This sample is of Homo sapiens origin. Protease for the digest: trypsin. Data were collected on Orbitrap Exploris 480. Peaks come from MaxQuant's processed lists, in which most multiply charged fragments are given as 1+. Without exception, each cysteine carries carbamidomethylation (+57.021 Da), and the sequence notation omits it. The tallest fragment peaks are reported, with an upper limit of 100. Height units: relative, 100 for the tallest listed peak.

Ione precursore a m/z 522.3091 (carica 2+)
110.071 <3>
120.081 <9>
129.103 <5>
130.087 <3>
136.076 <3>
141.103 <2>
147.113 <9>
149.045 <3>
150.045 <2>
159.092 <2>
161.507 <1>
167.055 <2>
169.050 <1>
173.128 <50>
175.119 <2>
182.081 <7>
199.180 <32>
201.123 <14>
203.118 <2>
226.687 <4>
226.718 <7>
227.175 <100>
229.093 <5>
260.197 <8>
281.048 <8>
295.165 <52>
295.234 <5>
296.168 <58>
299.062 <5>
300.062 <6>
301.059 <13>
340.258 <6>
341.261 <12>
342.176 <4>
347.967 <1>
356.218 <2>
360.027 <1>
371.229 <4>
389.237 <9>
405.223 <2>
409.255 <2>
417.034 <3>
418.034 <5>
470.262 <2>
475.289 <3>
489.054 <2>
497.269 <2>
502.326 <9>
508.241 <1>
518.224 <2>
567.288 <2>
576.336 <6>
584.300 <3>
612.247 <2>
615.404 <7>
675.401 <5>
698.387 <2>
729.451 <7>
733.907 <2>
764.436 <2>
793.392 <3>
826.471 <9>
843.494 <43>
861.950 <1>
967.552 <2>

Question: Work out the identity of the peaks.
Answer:
- 147.11: y1+
- 260.20: y2+
- 389.24: y3+
- 502.33: y4+
- 615.40: y5+
- 729.45: y6+
- 843.49: y7+
- 201.12: b2+
- 129.10: y1-H2O+
- 130.09: y1-NH3+
- 371.23: y3-H2O+
- 826.47: y7-NH3+
- 173.13: a2+
- 342.18: int. LNN
- 356.22: int. LIE
- 470.26: int. NLIE

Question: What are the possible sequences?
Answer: SLNNLIELK - 0.99

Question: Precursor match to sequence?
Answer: Theory gives m/z 522.3084; the error is then +1.3 ppm.

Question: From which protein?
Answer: E3 ubiquitin-protein ligase HERC2 (HERC2, O95714), residues 2856 to 2864.

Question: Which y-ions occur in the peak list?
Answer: y1, y2, y3, y4, y5, y6 and y7.

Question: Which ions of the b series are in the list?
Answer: b2.